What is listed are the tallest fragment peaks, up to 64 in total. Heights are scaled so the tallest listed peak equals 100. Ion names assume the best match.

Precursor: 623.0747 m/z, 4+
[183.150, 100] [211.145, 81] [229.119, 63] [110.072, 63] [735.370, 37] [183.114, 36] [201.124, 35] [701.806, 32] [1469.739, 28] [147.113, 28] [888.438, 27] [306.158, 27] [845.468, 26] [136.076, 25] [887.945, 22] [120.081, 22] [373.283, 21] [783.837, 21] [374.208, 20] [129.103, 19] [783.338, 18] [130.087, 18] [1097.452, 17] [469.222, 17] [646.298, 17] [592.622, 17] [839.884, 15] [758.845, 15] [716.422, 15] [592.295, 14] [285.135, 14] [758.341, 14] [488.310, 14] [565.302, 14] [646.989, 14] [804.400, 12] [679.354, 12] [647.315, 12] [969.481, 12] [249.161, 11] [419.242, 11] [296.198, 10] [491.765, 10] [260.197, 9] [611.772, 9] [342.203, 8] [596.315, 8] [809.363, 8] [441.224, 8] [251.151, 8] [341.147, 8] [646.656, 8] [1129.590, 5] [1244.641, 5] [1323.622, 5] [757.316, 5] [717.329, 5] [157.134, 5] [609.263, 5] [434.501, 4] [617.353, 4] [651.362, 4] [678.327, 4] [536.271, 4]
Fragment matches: 147.113 = y1, 260.197 = y2, 373.283 = y3, 488.310 = y4, 617.353 = y5, 716.422 = y6, 845.468 = y7, 491.765 = y8^2, 1129.590 = y9, 565.302 = y9^2, 1469.739 = y12, 735.370 = y12^2, 536.271 = y13^3, 887.945 = y15^2, 592.295 = y15^3, 969.481 = y16^2, 646.656 = y16^3, 229.119 = b2, 342.203 = b3, 129.103 = y1-H2O, 130.087 = y1-NH3, 678.327 = y11-NH3^2, 201.124 = a2, 183.150 = internal LP-CO, 211.145 = internal LP, 285.135 = internal FH, 306.158 = internal PAH, 341.147 = internal PQD, 374.208 = internal PLY, 469.222 = internal YPAH, 646.298 = internal PAHPQD, 110.072 = imm H, 120.081 = imm F, 136.076 = imm Y, 646.989 = y16^3 isotope
Interpretation: LDLPLYPAHPQDFHEVEDLIK - confident, 99%
Modified residues: none; Molecular formula: C116H173N27O34; Monoisotopic mass: 2488.2638 Da; Mass error: +2.4 ppm; Bonds covered: 15 of 20; Neutral mass: 2488.270 Da

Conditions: Sample origin: Homo sapiens. Fragmentation | HCD.